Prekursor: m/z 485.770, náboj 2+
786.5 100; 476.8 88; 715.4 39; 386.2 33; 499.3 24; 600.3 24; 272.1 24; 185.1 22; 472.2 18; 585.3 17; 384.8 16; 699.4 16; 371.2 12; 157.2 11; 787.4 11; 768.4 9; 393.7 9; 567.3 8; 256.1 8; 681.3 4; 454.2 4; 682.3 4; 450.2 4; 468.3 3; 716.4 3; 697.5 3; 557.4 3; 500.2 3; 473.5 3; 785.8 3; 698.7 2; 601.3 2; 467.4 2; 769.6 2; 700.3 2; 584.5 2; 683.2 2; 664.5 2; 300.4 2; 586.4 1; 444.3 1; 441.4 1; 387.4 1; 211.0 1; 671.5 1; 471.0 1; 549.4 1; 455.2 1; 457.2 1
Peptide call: ALADTINPR [99%]
Chemical formula: C41H71N13O14; Explained intensity: 94%; Bonds covered: 7 of 8; Species: Butyrivibrio fibrisolvens; Measured neutral mass: 969.525 Da; Order not shown by the fragments: P8-R9
Ion assignments: 157.2 (a2+), 185.1 (b2+), 256.1 (b3+), 272.1 (y2+), 371.2 (b4+), 384.8 (y7-H2O++), 386.2 (y3+), 387.4 (y3+ iso1), 393.7 (y7++), 450.2 (y8++), 454.2 (b5-H2O+), 455.2 (b5-H2O+ iso1), 472.2 (b5+), 476.8 (parent-H2O++), 499.3 (y4+), 500.2 (y4+ iso1), 557.4 (a6+), 567.3 (b6-H2O+), 585.3 (b6+), 586.4 (b6+ iso1), 600.3 (y5+), 601.3 (y5+ iso1), 681.3 (b7-H2O+), 697.5 (y6-H2O+), 699.4 (b7+), 700.3 (b7+ iso1), 715.4 (y6+), 716.4 (y6+ iso1), 768.4 (y7-H2O+ or a8+), 786.5 (y7+), 787.4 (y7+ iso1)

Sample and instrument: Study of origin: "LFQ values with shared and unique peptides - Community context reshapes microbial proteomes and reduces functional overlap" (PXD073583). Conditions of this sample: medium: YCFA medium. Protein cleavage by trypsin. Fragmentation technique: CID. Fragments were measured at unit resolution, so match them within 0.5 m/z.